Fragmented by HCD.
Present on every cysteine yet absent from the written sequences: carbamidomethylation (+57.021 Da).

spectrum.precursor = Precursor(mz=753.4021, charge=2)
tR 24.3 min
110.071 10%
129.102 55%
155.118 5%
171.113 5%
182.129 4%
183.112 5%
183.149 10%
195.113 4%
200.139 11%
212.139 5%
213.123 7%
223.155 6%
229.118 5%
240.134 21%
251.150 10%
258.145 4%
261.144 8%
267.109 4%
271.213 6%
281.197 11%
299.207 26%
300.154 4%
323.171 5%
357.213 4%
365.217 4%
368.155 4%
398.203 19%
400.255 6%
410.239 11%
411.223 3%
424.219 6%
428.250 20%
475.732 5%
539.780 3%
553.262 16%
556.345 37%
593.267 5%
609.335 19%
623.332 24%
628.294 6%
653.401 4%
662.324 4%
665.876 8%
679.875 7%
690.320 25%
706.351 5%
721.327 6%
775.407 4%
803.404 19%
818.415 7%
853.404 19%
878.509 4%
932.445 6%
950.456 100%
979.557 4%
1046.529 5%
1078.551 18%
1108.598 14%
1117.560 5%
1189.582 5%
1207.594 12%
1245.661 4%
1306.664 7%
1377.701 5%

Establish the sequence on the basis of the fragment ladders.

Precursor m/z 753.4021 at 2+ works out to 1504.790 Da neutral mass.

Series: y; read from: C-terminus; start: water plus a proton (19.018):
y2 261.144: +242.126 = perhaps E + L/I, or K + N (order unknown)
y3 398.203: +137.059 = H
y5 628.294: +230.091 = perhaps E + T, or M + V (order unknown)
y7 853.404: +225.110 = perhaps P + Q (order unknown)
y8 950.456: +97.052 = P
y9 1078.551: +128.095 = K
y10 1207.594: +129.043 = E
y11 1306.664: +99.070 = V
y12 1377.701: +71.037 = A
How far from the last y ion to MH+? 128.10 = K

The b ladder begins at 1.007 (a proton) and is read from the N-terminus:
b2 200.139: +199.132 = perhaps A + K (order unknown)
b3 299.207: +99.068 = V
b4 428.250: +129.043 = E
b5 556.345: +128.095 = K
b6 653.401: +97.056 = P
b8 878.509: +225.108 = perhaps P + Q (order unknown)
b9 979.557: +101.048 = T
b10 1108.598: +129.041 = E
b11 1245.661: +137.063 = H
What remains between the final b ion and the whole peptide (MH+, less water)? 242.13 = perhaps E + L/I, or K + N (order unknown)

Together the steps give KAVEKP[225.108]TEH[242.126], with each open stretch written as its mass.

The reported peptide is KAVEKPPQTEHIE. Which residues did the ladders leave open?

225.108 Da is PQ, whose residues add up to 225.111.
242.126 Da is IE, whose residues add up to 242.127.
Whole peptide: calculated 1504.789 Da, measured 1504.790.

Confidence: 0.99
Annotated peaks:
950.456  y(8)
556.345  b(5)
299.207  b(3)
690.320  internal PPQTEH
623.332  b(11) 2+
240.134  internal EK-H2O
428.250  b(4)
853.404  y(7)
398.203  y(3)
1078.551  y(9)
553.262  internal PPQTE
1108.598  b(10)
1207.594  y(10)
410.239  b(4)-H2O
281.197  b(3)-H2O
200.139  b(2)
110.071  H immonium
251.150  internal HI
261.144  y(2)
679.875  b(12) 2+
1306.664  y(11)
271.213  a(3)
400.255  a(4)
424.219  internal PPQT
628.294  y(5)
932.445  y(8)-H2O
223.155  internal HI-CO
475.732  y(8) 2+
183.112  b(2)-NH3
593.267  internal PQTEH
706.351  internal PQTEHI
1377.701  y(12)
229.118  internal VE
323.171  internal PPQ
171.113  internal AV
1189.582  y(10)-H2O
182.129  b(2)-H2O
267.109  internal EH
195.113  internal PP
1245.661  b(11)
653.401  b(6)
357.213  internal VEK
300.154  internal AVE
979.557  b(9)
258.145  internal EK
878.509  b(8)
368.155  internal TEH
539.780  y(9) 2+
411.223  b(4)-NH3